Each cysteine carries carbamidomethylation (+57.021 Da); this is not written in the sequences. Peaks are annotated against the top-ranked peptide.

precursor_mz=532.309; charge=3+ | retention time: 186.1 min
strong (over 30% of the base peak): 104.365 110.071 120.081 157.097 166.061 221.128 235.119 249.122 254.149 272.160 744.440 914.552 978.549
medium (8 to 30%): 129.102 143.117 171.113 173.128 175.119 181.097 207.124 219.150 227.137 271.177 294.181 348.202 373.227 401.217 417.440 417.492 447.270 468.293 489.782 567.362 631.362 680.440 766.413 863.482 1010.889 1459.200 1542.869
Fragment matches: 175.119 [y1], 631.362 [y5], 744.440 [y6], 978.549 [y8], 489.782 [y8^2], 157.097 [b2], 271.177 [y2-NH3], 468.293 [y4-CH4SO], 567.362 [y5-CH4SO], 680.440 [y6-CH4SO], 914.552 [y8-CH4SO], 129.102 [a2], 254.149 [internal GLT-H2O], 272.160 [internal GLT], 348.202 [internal PHL], 447.270 [internal VPHL], 110.071 [imm H], 120.081 [imm F]
Potential peptides:
1) VGLTFVPHLVPM[Oxidation]IR | good
PTMs: oxidation on M12 | Chemical formula: C75H123N19O17S | Source protein: N-acetyl-gamma-glutamyl-phosphate reductase (argC, Q7WFC5) | Species: Bordetella bronchiseptica | Order not shown by the fragments: V1-G2, L3-V6, P7-H8, V10-I13

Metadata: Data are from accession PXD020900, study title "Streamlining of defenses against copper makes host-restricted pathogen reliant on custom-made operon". The sample was obtained from Bordetella bronchiseptica. French press lysis; ultracentrifugation into soluble and insoluble fractions; short SDS-PAGE stacking, one gel slice per sample, in-gel trypsin digestion; nanoLC C18 500 mm, 170 min gradient; Q Exactive HCD top-15 DDA. The enzyme used for digestion was trypsin. Instrument of acquisition: Q Exactive.